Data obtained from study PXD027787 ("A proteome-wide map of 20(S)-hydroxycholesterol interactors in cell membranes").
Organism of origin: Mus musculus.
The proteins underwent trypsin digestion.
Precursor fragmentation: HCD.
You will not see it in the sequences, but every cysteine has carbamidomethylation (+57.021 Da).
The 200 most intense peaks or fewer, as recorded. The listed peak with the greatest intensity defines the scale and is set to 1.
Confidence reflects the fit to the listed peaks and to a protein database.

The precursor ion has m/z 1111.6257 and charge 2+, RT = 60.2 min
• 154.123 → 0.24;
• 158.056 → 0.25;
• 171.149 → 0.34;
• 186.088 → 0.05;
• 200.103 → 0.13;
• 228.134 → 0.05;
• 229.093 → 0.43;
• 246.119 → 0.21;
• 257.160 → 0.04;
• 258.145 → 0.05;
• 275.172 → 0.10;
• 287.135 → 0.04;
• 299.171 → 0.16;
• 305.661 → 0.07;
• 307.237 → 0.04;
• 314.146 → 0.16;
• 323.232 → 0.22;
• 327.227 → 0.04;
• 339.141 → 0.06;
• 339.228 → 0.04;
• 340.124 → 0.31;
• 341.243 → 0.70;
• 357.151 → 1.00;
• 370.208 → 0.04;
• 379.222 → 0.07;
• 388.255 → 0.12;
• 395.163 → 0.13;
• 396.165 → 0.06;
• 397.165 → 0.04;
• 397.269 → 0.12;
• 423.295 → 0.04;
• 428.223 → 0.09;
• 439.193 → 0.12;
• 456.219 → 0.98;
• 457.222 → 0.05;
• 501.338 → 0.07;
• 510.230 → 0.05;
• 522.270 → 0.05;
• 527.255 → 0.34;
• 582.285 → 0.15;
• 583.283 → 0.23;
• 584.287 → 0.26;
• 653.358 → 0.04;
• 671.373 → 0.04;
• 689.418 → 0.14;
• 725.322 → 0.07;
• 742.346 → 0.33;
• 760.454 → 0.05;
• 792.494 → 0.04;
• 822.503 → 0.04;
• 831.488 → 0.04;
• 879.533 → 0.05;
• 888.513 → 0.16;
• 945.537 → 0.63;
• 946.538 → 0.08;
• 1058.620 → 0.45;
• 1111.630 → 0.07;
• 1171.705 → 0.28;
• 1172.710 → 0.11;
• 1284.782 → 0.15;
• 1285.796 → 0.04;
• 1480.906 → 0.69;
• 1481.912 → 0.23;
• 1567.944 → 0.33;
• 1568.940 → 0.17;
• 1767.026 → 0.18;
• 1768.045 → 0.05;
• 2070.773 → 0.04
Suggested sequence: [Carbamyl]-NAQVAQSPVLLLGGAASTLLQK (prob. 85%)
PTMs: carbamylation on the N-terminus; Monoisotopic mass: 2221.2430 Da; Precursor mass error: -2.8 ppm; Matched intensity: 72%; Bond coverage: 18 of 21; Protein match: 2-hydroxyacyl-CoA lyase 2 (Ilvbl, Q8BU33); Species: Mus musculus
Ions assigned:
mz,ion
158.056,b1
186.088,int GGA
200.103,int AQ
228.134,int QV
229.093,b2
257.160,y2-H2O
258.145,y2-NH3
275.172,y2
287.135,int AQS
299.171,int AQV
339.141,b3-H2O
340.124,b3-NH3
357.151,b3
370.208,int AQVA
388.255,y3
423.295,int PVLL
428.223,a4
439.193,b4-NH3
456.219,b4
457.222,b4 isotope
501.338,y4
510.230,b5-NH3
527.255,b5
689.418,y6
725.322,b7-NH3
742.346,b7
760.454,y7
831.488,y8
888.513,y9
945.537,y10
946.538,y10 isotope
1058.620,y11
1111.630,precursor²⁺
1171.705,y12
1172.710,y12 isotope
1284.782,y13
1285.796,y13 isotope
1480.906,y15
1481.912,y15 isotope
1567.944,y16
1568.940,y16 isotope
1767.026,y18